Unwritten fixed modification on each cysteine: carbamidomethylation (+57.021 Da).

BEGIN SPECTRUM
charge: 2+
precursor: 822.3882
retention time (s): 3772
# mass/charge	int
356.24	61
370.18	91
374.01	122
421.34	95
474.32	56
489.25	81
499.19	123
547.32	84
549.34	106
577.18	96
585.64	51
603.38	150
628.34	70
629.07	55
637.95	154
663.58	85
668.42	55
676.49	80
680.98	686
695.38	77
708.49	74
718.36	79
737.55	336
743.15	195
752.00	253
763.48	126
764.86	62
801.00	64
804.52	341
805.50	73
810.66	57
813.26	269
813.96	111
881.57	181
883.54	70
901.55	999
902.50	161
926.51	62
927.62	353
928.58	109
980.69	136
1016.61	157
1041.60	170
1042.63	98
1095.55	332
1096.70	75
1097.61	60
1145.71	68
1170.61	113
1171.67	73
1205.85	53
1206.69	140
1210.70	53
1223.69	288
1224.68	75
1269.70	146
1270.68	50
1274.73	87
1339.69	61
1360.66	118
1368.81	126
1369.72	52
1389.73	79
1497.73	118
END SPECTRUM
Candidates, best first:
1. (+26)-DLDEEDPKEIEASK, probable
Modified residues: an acetaldehyde adduct on the N-terminus
Theoretical neutral mass: 1642.7574 Da
Bonds covered: 12 of 13
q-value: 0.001
From protein: Succinate--CoA ligase [ADP-forming] subunit beta (sucC, P80886)
Residues: 234-247
Species: Bacillus subtilis
Observed mass: 1642.762 Da
Order not fixed by the main ion series: A12-S13
Annotation: 370.18 (b3) | 499.19 (b4) | 547.32 (y5) | 549.34 (b9^2) | 628.34 (b5) | 637.95 (y11^2) | 676.49 (y6) | 695.38 (y12^2) | 743.15 (y13-18^2 or b6) | 752.00 (y13^2) | 804.52 (y7) | 805.50 (y7 M+1) | 813.26 (prec-18^2) | 883.54 (y8-18) | 901.55 (y8) | 902.50 (y8 M+1) | 1016.61 (y9) | 1145.71 (y10) | 1210.70 (b10) | 1274.73 (y11) | 1339.69 (b11) | 1389.73 (y12) | 1497.73 (b13)

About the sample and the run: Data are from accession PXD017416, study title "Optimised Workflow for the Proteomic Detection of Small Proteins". Source species: Bacillus subtilis subsp. subtilis str. 168. Sample details: strain: 168 trp+; material: cells; extract: trypsin digest; method: LTQ Orbitrap Elite, CID. Digested with trypsin. Precursors were fragmented using CID. Fragments were measured at unit resolution, so match them within 0.5 m/z.